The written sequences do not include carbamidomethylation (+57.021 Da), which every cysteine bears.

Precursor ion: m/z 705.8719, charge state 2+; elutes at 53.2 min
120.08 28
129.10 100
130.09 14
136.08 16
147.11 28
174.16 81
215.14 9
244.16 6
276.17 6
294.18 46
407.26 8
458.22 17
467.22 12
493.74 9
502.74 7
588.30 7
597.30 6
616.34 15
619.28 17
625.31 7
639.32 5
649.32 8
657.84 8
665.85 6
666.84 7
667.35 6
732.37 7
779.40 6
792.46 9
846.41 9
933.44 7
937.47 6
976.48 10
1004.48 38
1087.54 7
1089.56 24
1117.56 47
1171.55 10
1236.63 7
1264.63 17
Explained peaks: 147.11: y1 +K; 294.18: y2 +F; 407.26: y3 +L; 792.46: y7; 619.28: b5; 732.37: b6 +I; 846.41: b7 +N; 933.44: b8 +S; 467.22: b8²⁺; 1004.48: b9 +A; 502.74: b9²⁺; 1117.56: b10 +L; 1264.63: b11 +F; 129.10: y1-H2O; 130.09: y1-NH3; 276.17: y2-H2O; 458.22: b8-H2O²⁺; 493.74: b9-H2O²⁺; 976.48: a9; 1089.56: a10; 1236.63: a11; 120.08: F immonium
Best hit: ARFEDINSALFK (secure, 99%)
Precursor error: -0.8 ppm | Matched intensity: 68% | Bond coverage: 7 of 11 | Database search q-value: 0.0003 | Organism: Candida albicans | Observed mass: 1409.729 Da

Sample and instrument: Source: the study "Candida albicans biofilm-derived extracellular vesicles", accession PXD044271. The sample was prepared from Candida albicans. The sample: strain: SC5314; material: biofilm-derived extracellular vesicles; medium: RPMI 1640 with HEPES; time: 48 h biofilm growth. The proteins had been digested by trypsin. Recorded on Q Exactive HF.